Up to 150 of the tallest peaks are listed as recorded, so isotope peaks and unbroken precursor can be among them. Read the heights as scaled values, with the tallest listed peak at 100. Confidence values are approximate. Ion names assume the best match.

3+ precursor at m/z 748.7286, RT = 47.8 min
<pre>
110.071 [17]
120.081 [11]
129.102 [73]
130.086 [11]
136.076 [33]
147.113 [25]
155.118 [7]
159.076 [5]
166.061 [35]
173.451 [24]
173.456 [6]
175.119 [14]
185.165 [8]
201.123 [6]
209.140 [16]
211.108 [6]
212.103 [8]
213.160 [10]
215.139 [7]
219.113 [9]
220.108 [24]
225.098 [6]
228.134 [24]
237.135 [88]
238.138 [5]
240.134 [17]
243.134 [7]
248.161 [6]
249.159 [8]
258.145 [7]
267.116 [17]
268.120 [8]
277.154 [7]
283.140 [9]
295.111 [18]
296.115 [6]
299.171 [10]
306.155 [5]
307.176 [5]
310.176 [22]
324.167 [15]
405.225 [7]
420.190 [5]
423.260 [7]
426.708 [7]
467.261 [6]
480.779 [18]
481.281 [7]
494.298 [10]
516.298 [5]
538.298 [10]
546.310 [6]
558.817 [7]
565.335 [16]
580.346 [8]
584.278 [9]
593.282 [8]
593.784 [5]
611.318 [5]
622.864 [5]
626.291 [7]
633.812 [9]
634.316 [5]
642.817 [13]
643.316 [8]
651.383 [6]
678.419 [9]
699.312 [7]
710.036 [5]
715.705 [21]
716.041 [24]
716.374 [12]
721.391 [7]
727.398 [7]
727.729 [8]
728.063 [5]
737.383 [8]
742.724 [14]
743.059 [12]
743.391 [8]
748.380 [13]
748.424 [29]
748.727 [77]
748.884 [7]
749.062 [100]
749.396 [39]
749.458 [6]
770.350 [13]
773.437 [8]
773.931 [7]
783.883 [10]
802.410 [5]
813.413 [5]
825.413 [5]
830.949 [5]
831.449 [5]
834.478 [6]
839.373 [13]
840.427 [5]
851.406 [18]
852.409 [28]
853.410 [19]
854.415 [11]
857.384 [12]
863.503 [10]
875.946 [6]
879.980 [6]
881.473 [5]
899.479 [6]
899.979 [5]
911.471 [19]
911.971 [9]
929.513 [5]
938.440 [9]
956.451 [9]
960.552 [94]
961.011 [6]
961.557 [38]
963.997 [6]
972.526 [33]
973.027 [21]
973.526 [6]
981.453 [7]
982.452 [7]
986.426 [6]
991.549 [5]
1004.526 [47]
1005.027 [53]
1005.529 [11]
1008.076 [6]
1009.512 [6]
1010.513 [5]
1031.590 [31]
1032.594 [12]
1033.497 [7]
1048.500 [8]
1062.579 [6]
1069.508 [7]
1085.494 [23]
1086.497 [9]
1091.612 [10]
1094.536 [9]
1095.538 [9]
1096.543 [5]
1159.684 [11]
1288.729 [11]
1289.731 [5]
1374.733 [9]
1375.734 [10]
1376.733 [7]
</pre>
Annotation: [(147.113, "y1 +K"), (310.176, "y2 +Y"), (423.260, "y3 +L"), (494.298, "y4 +A"), (565.335, "y5 +A"), (678.419, "y6 +I"), (863.503, "y8 +NA"), (960.552, "y9 +P"), (480.779, "y9^2+"), (1031.590, "y10 +A"), (516.298, "y10^2+"), (1159.684, "y11 +K"), (580.346, "y11^2+"), (1288.729, "y12 +E"), (773.437, "y15^2+ +ASV"), (961.011, "y18^2+ +VM(ox)E"), (1004.526, "y19^2+ +S"), (715.705, "y20^3+ +H"), (237.135, "b2 +VH"), (324.167, "b3 +S"), (699.312, "b6 +VM(ox)E"), (770.350, "b7 +A"), (857.384, "b8 +S"), (956.451, "b9 +V"), (1085.494, "b10 +E"), (642.817, "b12^2+ +KA"), (783.883, "b15^2+ +PNA"), (840.427, "b16^2+ +I"), (875.946, "b17^2+ +A"), (911.471, "b18^2+ +A"), (129.102, "y1-H2O"), (130.086, "y1-NH3"), (972.526, "y19-CH4SO^2+"), (306.155, "b3-H2O"), (405.225, "b4-H2O"), (839.373, "b8-H2O"), (420.190, "b8-H2O^2+"), (938.440, "b9-H2O"), (633.812, "b12-H2O^2+"), (209.140, "a2"), (727.398, "parent-CH4SO^3+"), (742.724, "parent-H2O^3+"), (748.727, "parent^3+"), (159.076, "AS internal"), (212.103, "PN internal"), (225.098, "HS internal"), (240.134, "EK-H2O internal"), (249.159, "LY-CO internal"), (258.145, "EK internal"), (277.154, "LY internal"), (283.140, "APN internal"), (299.171, "NAI internal"), (467.261, "PNAIA internal"), (538.298, "PNAIAA internal"), (110.071, "H immonium"), (136.076, "Y immonium"), (238.138, "b2 M+1"), (481.281, "y9^2+ M+1"), (634.316, "b12-H2O^2+ M+1"), (643.316, "b12^2+ M+1"), (716.041, "y20^3+ M+1"), (716.374, "y20^3+ M+2"), (727.729, "parent-CH4SO^3+ M+1"), (728.063, "parent-CH4SO^3+ M+2"), (743.059, "parent-H2O^3+ M+1"), (743.391, "parent-H2O^3+ M+2"), (749.062, "parent^3+ M+1"), (749.396, "parent^3+ M+2"), (911.971, "b18^2+ M+1"), (961.557, "y9 M+1"), (973.027, "y19-CH4SO^2+ M+1"), (973.526, "y19-CH4SO^2+ M+2"), (1005.027, "y19^2+ M+1"), (1005.529, "y19^2+ M+2"), (1032.594, "y10 M+1"), (1086.497, "b10 M+1"), (1289.731, "y12 M+1")]
ID: VHSVM(ox)EASVEKAPNAIAALYK
Match confidence: 99%
Other candidates: none in contention
Modifications: oxidation on M5 | Formula: C99H162N26O31S | Theoretical neutral mass: 2243.1620 Da | Precursor mass error: +0.9 ppm | Backbone bonds with an ion: 17 of 20 | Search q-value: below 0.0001 | Source protein: Pyruvate-ferredoxin/flavodoxin oxidoreductase (por, A0AA86AQI5) | Location: 898-918 | Protein's organism: Sulfurospirillum multivorans | Precursor neutral mass: 2243.164 Da | Order not shown by the fragments: V4-E6, N14-A15

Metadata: Organisms in this study: Sulfurospirillum multivorans and Sulfurospirillum cavolei NBRC 109482. Sample details: material: cells; extract: crude extract, short SDS gel cleanup. Digestion: trypsin. Measured on Orbitrap Fusion (HCD).